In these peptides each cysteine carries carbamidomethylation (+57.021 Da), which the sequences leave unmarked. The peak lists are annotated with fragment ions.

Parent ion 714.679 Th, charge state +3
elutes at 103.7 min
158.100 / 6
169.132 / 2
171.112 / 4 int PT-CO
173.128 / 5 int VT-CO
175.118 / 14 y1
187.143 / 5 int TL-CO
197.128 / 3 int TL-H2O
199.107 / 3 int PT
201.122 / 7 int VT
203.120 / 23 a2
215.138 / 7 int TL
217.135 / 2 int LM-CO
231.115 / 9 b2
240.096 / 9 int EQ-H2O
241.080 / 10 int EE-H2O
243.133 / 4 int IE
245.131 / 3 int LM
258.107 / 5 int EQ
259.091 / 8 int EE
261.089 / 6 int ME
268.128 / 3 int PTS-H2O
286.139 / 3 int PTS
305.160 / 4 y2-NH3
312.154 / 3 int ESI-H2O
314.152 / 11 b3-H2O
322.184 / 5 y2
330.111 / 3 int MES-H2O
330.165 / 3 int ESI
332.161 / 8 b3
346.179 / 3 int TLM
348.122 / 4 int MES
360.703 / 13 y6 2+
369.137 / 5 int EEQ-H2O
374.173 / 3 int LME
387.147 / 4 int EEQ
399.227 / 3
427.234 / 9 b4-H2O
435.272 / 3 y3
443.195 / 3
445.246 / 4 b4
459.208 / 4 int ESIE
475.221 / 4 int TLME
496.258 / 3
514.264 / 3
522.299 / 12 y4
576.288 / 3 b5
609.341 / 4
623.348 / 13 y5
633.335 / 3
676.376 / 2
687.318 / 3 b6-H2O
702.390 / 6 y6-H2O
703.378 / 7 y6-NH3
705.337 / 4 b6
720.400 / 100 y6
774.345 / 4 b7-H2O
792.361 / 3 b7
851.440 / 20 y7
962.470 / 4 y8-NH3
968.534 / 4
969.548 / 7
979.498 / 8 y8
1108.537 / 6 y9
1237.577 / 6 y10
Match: MVTLMESIEEQMPTSLFR [0.99]
PTMs: none; Theoretical neutral mass: 2141.0207 Da; Bond coverage: 16 of 17; Species: Nitrospira moscoviensis; Stretches of unproven order: M1-V2

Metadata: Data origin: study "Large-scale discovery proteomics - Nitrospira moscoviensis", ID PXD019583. This sample is of Nitrospira moscoviensis origin. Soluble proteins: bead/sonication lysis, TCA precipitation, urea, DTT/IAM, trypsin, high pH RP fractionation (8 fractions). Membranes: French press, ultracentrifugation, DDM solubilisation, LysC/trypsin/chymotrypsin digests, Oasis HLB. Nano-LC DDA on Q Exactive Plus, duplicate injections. Sample details: run type: fraction series; strain: M-1; genome: NZ_CP011801.1; material: cells; medium: NOB mineral salts medium with nitrite; setting: membrane bioreactor, steady state; extract: soluble protein fraction, high pH reversed-phase fractionated; fraction: high pH fraction 6. Proteins were proteolysed with trypsin.